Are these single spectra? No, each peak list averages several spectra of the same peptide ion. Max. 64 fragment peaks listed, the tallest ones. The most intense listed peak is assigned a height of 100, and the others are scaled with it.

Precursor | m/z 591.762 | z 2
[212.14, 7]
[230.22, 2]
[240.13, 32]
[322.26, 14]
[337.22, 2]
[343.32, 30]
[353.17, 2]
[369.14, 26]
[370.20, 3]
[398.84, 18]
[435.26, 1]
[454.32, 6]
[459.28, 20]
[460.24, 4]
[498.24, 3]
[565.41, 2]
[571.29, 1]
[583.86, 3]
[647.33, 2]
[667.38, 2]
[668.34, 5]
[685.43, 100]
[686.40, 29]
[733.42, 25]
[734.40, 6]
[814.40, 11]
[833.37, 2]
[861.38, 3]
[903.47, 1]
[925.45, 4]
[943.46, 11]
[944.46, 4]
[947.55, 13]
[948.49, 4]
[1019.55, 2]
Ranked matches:
- Q[-17.0265]QEEPEHFR, 0.99
Formula: C51H71N15O18
Bonds covered: 5 of 8
Residues the ladder does not order: Q1-Q2, P5-E6, F8-R9
Ions assigned: y5 at 685.43, b2 at 240.13, y5++ at 343.32, y5 isotope at 686.40, b3 at 369.14, y3 at 459.28, y6-H2O++ at 398.84, y2 at 322.26, y6 at 814.40, y7 at 943.46, a2 at 212.14, y5-NH3 at 668.34, y3 isotope at 460.24, y7-H2O at 925.45, y7 isotope at 944.46, b3 isotope at 370.20, b7 at 861.38, b4 at 498.24, y5-H2O at 667.38, y4-NH3 at 571.29

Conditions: Organism: Escherichia coli. The data were collected using HCD fragmentation. Fragment m/z values are accurate only to about 0.5.